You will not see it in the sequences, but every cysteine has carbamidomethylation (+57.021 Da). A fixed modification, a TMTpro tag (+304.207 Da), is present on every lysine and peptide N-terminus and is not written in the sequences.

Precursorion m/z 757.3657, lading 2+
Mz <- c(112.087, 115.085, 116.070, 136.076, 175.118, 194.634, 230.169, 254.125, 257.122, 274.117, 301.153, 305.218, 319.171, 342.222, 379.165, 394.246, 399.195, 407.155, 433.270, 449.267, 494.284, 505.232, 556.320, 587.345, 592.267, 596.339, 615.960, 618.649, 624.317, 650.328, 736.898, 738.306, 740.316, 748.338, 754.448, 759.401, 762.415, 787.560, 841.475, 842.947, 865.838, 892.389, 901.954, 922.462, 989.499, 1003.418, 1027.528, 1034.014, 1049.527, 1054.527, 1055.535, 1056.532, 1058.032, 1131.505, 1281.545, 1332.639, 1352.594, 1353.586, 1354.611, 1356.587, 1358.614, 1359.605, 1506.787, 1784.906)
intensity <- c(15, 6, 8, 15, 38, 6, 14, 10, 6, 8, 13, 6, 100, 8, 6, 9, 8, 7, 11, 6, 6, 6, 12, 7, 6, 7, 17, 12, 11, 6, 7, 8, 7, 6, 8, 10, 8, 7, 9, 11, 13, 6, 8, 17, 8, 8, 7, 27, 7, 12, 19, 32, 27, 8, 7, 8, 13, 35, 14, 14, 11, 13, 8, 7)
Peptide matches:
- QYYYSADGSR, secure, 99%
Modifications: only the fixed ones | Molecular formula: C61[13C]7H97N15[15N]2O22 | Theoretical neutral mass: 1512.7170 Da | Share of listed intensity explained: 29% | Bonds covered: 7 of 9 | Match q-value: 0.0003 | Protein's organism: Homo sapiens | Measured neutral mass: 1512.717 Da
Ions assigned: Imm-R-NH3 (112.087); Imm-Y (136.076); y1 (175.118); y3 (319.171); b1 (433.270); y5 (505.232); y6 (592.267); b2 (596.339); y7-NH3 (738.306); b3 (759.401); b4 (922.462)

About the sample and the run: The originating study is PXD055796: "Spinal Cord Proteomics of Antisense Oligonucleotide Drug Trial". Sample: Homo sapiens. Experimental condition: run type: fraction series; material: spinal cord tissue; extract: high-pH reversed-phase peptide fraction; fraction: 62. Digested with trypsin. Precursors were fragmented using HCD; instrument: Orbitrap Astral.